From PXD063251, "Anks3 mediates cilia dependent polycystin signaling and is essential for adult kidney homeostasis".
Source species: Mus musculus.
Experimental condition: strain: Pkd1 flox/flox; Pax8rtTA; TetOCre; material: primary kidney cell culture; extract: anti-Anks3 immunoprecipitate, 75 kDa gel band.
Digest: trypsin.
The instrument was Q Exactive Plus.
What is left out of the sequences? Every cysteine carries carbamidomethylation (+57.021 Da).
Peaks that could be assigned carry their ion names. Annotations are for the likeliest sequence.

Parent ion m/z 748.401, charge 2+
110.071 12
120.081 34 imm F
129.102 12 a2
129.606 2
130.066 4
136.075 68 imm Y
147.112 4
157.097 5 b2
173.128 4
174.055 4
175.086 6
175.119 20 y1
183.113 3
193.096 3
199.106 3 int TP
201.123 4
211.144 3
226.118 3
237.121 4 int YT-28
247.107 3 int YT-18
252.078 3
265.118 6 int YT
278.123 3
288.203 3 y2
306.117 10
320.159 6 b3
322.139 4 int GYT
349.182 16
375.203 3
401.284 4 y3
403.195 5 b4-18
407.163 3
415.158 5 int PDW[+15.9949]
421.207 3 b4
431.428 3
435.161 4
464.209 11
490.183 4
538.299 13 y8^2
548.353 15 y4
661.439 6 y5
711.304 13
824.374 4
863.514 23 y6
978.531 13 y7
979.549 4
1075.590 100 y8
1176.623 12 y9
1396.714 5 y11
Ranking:
1) VGYTPDW[+15.9949]IFLLR (0.90)
Modifications: oxidation on W7; Explained intensity: 74%; Backbone bonds with an ion: 11 of 11